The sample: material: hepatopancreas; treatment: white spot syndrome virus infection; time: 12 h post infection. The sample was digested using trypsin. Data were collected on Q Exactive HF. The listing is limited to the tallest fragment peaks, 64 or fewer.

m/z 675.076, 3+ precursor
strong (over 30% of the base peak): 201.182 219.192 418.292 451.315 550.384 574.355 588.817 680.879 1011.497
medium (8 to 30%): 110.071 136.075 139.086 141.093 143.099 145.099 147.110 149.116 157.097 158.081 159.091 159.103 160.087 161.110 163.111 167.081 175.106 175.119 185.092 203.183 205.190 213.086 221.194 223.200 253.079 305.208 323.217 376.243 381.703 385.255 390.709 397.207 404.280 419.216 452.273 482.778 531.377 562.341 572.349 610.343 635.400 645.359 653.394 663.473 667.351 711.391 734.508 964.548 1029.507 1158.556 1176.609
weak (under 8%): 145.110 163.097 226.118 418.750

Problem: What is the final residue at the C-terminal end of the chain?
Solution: K = lysine.

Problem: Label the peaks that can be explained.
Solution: 451.315 is y1+; 550.384 is y2+; 663.473 is y3+; 734.508 is y4+; 452.273 is b1+; 418.750 is b4++; 964.548 is b5+; 482.778 is b5++; 1176.609 is b7+; 588.817 is b7++; 645.359 is b8++; 680.879 is b9++; 397.207 is internal-PDIA

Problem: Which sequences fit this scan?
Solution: (itraq8)-FRVEQPDIAIVK(itraq8) - 0.99

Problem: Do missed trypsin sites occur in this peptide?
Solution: 1 missed, following R2.